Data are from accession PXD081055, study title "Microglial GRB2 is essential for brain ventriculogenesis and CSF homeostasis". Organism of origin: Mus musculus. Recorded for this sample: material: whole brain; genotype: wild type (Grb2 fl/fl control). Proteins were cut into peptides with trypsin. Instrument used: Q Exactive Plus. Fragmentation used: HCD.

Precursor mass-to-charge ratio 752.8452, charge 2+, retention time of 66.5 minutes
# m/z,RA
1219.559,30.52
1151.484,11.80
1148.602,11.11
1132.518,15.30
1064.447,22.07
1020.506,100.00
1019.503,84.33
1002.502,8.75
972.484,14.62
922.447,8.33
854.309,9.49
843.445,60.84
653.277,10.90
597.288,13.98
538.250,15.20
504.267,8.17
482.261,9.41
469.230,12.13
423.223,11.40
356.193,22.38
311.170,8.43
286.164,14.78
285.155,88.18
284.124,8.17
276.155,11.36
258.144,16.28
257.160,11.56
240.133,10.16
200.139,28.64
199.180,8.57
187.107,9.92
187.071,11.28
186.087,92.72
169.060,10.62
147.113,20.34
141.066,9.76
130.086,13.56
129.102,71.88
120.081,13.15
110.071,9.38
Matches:
1. ADVSC(+57.02)EPLEEVEK	0.99
Elemental formula: C62H101N15O26S; Precursor error: -0.3 ppm; Share of listed intensity explained: 31%; Neutral mass: 1503.676 Da; Order not fixed by the main ion series: A1-D2, P7-E9, E10-V11
Fragment annotation: 147.11 [y_1], 276.16 [y_2], 504.27 [y_4], 843.45 [y_7], 972.48 [y_8], 1132.52 [y_9], 1219.56 [y_10], 187.07 [b_2], 129.10 [y_1-18], 130.09 [y_1-17], 169.06 [b_2-18], 258.14 [a_3], 469.23 [int. EPLE]
Likely interfering peptide: ANVAKPGLVDDFEK, charge 2, m/z 751.90; its peaks: 186.09 [b_2], 285.16 [b_3], 356.19 [b_4], 423.22 [y_3], 538.25 [y_4], 653.28 [y_5], 922.45 [y_8], 1019.50 [y_9]